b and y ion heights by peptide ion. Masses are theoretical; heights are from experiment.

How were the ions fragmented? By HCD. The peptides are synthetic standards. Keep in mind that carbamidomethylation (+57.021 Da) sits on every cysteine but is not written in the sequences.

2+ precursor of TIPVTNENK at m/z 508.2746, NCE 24
147.113   1 [y(1)]
215.139   13 [b(2)]
261.156   1 [y(2)]
312.192   1 [b(3)]
390.198   1 [y(3)]
401.209   100 [y(7)(2+)]
504.241   1 [y(4)]
605.289   6 [y(5)]
704.357   2 [y(6)]
801.410   46 [y(7)]

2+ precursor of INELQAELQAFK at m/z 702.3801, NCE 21
147.113   17 [y(1)]
228.134   54 [b(2)]
294.181   16 [y(2)]
357.177   83 [b(3)]
365.218   26 [y(3)]
467.753   2 [y(8)(2+)]
470.261   42 [b(4)]
493.277   20 [y(4)]
524.295   3 [y(9)(2+)]
588.817   9 [y(10)(2+)]
598.320   25 [b(5)]
606.361   21 [y(5)]
645.838   20 [y(11)(2+)]
669.357   13 [b(6)]
735.404   34 [y(6)]
798.399   11 [b(7)]
806.441   85 [y(7)]
911.483   8 [b(8)]
934.499   100 [y(8)]
1039.542   8 [b(9)]
1047.583   45 [y(9)]
1110.579   8 [b(10)]
1176.626   46 [y(10)]
1257.647   8 [b(11)]
1290.669   7 [y(11)]

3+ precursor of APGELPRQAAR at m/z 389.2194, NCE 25
169.097   4 [b(2)]
175.119   1 [y(1)]
226.119   1 [b(3)]
317.193   1 [y(3)]
349.706   4 [y(6)(2+)]
355.161   1 [b(4)]
406.248   8 [y(7)(2+)]
445.252   1 [y(4)]
460.751   1 [b(9)(2+)]
470.770   7 [y(8)(2+)]
499.281   100 [y(9)(2+)]
547.807   39 [y(10)(2+)]
920.495   1 [b(9)]

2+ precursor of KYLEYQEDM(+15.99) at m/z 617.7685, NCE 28
166.053   100 [y(1)]
281.080   84 [y(2)]
292.166   10 [b(2)]
405.250   36 [b(3)]
410.123   21 [y(3)]
413.211   2 [b(6)(2+)]
477.732   1 [b(7)(2+)]
534.292   43 [b(4)]
538.181   22 [y(4)]
697.356   37 [b(5)]
701.245   22 [y(5)]
825.414   30 [b(6)]
830.287   6 [y(6)]
943.371   3 [y(7)]
954.457   31 [b(7)]
1069.484   46 [b(8)]

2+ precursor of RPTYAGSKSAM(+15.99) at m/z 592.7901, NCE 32
166.053   81 [y(1)]
237.090   45 [y(2)]
324.122   16 [y(3)]
431.233   9 [b(8)(2+)]
474.749   62 [b(9)(2+)]
510.267   58 [b(10)(2+)]
589.309   18 [b(5)]
646.331   20 [b(6)]
733.363   59 [b(7)]
861.458   100 [b(8)]
948.490   30 [b(9)]
1019.527   23 [b(10)]
1028.472   15 [y(10)]

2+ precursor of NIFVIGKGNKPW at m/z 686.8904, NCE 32
205.097   7 [y(1)]
228.134   79 [b(2)]
302.150   100 [y(2)]
365.206   1 [y(6)(2+)]
375.203   92 [b(3)]
393.716   3 [y(7)(2+)]
430.245   9 [y(3)]
450.259   15 [y(8)(2+)]
474.271   37 [b(4)]
499.793   9 [y(9)(2+)]
544.288   3 [y(4)]
573.327   43 [y(10)(2+)]
584.846   3 [b(11)(2+)]
587.355   4 [b(5)]
601.309   18 [y(5)]
629.869   5 [y(11)(2+)]
644.377   1 [b(6)]
729.404   11 [y(6)]
772.472   1 [b(7)]
786.426   52 [y(7)]
829.493   3 [b(8)]
899.510   46 [y(8)]
943.536   4 [b(9)]
998.578   26 [y(9)]
1071.631   9 [b(10)]
1145.647   35 [y(10)]

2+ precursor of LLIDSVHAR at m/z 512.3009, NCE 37
175.119   15 [y(1)]
227.175   44 [b(2)]
241.645   1 [y(4)(2+)]
246.156   10 [y(2)]
285.161   4 [y(5)(2+)]
340.259   1 [b(3)]
342.675   8 [y(6)(2+)]
383.215   18 [y(3)]
399.217   8 [y(7)(2+)]
455.286   1 [b(4)]
455.759   3 [y(8)(2+)]
482.283   9 [y(4)]
569.315   72 [y(5)]
684.342   100 [y(6)]
797.426   99 [y(7)]
910.510   15 [y(8)]

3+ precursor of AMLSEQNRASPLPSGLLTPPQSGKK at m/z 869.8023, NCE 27
147.113   4 [y(1)]
203.085   16 [b(2)]
316.169   5 [b(3)]
371.216   11 [y(7)(2+)]
403.201   2 [b(4)]
419.261   3 [y(4)]
421.740   4 [y(8)(2+)]
478.282   4 [y(9)(2+)]
544.761   12 [b(10)(2+)]
593.288   13 [b(11)(2+)]
644.373   7 [y(6)]
649.830   16 [b(12)(2+)]
655.377   68 [y(13)(2+)]
741.425   100 [y(7)]
741.872   3 [b(14)(2+)]
760.446   10 [y(15)(2+)]
770.383   12 [b(15)(2+)]
803.962   5 [y(16)(2+)]
826.925   19 [b(16)(2+)]
842.473   56 [y(8)]
883.467   9 [b(17)(2+)]
933.991   10 [b(18)(2+)]
955.557   28 [y(9)]
974.552   5 [y(19)(2+)]
982.517   3 [b(19)(2+)]
1001.483   11 [b(9)]
1038.582   4 [y(20)(2+)]
1088.515   30 [b(10)]
1103.103   4 [y(21)(2+)]
1125.663   8 [y(11)]
1146.619   21 [y(22)(2+)]
1203.161   12 [y(23)(2+)]
1212.695   10 [y(12)]
1298.652   73 [b(12)]
1309.747   42 [y(13)]
1652.842   3 [b(16)]

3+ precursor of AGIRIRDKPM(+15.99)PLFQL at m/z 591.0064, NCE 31
129.066   2 [b(2)]
132.102   39 [y(1)]
242.150   34 [b(3)]
260.160   15 [y(2)]
391.735   12 [b(7)(2+)]
407.229   4 [y(3)]
455.783   3 [b(8)(2+)]
577.827   25 [b(10)(2+)]
626.353   3 [b(11)(2+)]
682.895   63 [b(12)(2+)]
756.429   100 [b(13)(2+)]
765.435   15 [y(12)(2+)]
782.463   18 [b(7)]
820.459   73 [b(14)(2+)]